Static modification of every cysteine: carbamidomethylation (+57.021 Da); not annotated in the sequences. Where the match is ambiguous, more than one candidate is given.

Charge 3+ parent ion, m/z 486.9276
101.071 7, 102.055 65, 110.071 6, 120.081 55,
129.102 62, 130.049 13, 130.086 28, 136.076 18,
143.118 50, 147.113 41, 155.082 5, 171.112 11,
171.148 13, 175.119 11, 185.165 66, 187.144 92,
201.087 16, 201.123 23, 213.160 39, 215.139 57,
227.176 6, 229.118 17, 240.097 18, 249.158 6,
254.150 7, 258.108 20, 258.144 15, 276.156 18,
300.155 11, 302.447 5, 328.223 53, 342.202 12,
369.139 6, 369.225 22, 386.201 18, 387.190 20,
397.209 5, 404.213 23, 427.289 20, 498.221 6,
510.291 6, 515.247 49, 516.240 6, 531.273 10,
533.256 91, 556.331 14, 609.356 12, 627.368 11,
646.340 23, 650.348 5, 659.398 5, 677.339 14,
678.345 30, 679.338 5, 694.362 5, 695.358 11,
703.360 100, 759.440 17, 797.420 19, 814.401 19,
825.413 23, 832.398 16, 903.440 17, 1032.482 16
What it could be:
* TLLVEAEGIEQEK - secure, 99%
Modifications: none; Chemical formula: C63H107N15O24; Theoretical neutral mass: 1457.7613 Da; Protein match: Pregnancy zone protein (PZP, P20742); Taxon: Homo sapiens
Interpreted peaks: y6 = 703.360 | a2 = 187.144 | y4 = 533.256 | internal-LV-CO = 185.165 | E immonium = 102.055 | y1-H2O = 129.102 | b2 = 215.139 | b3 = 328.223 | internal-GI-CO = 143.118 | y4-H2O = 515.247 | y1 = 147.113 | internal-LV = 213.160 | y1-NH3 = 130.086 | y3 = 404.213 | internal-VE-CO = 201.123 | y5 = 646.340 | b4 = 427.289 | internal-EQ = 258.108 | y3-NH3 = 387.190 | internal-EQ-H2O = 240.097 | y2 = 276.156 | y3-H2O = 386.201 | internal-VE = 229.118 | y8 = 903.440 | y9 = 1032.482 | internal-EA = 201.087 | y7 = 832.398 | y2-H2O = 258.144 | b5 = 556.331 | internal-LVE = 342.202 | b6-H2O = 609.356 | internal-VEA = 300.155 | b6 = 627.368 | internal-GI = 171.112 | Q immonium = 101.071 | internal-LL = 227.176

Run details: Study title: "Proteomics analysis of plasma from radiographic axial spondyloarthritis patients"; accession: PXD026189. Organism of origin: Homo sapiens. Experimental condition: material: depleted plasma; treatment: adalimumab; clinical group: axial spondyloarthritis, responder. Digestion enzyme: trypsin. The instrument in this experiment was Q Exactive HF.